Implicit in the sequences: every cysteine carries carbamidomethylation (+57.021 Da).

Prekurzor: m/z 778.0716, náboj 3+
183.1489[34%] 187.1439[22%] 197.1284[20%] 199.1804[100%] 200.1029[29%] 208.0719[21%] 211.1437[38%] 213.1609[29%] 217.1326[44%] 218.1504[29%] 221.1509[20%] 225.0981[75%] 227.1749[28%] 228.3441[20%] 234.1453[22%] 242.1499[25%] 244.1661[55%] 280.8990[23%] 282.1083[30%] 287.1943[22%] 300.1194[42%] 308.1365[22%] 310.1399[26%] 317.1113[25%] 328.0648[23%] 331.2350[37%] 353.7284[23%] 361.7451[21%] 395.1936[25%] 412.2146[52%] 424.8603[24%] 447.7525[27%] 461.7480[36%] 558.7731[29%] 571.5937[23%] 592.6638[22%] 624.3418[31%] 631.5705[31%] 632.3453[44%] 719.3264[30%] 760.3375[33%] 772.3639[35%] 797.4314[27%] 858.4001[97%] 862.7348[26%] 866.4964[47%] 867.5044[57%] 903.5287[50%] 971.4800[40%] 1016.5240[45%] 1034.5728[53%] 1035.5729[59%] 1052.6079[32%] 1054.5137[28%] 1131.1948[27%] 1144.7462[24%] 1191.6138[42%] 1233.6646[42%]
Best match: SGGDVDKAQLQAQMCSLLVLAK - very likely, 90%
Modifications: only the fixed ones | Molecular formula: C98H170N28O33S2 | Monoisotopic mass: 2331.1927 Da | Precursor error: +0.1 ppm | Bond coverage: 8 of 21 | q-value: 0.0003 | Protein match: Ribosomal protein L19 (CTHT_0047080, G0S9T3) | Organism: Chaetomium thermophilum | Order taken from the database: S1-D4, V5-Q9, A12-Q13, C15-V19, A21-K22
Interpreted peaks: [(218.1504, "y2"), (317.1113, "b4"), (331.2350, "y3"), (858.4001, "b9"), (903.5287, "y8"), (971.4800, "b10"), (1034.5728, "y9"), (1035.5729, "y9 M+1"), (1233.6646, "y11")]

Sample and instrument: Origin (species): Thermochaetoides thermophila. The sample: material: purified mitochondrial complex I. Peptides were generated by digestion with trypsin. Spectra from Orbitrap Fusion Lumos, fragmentation method HCD.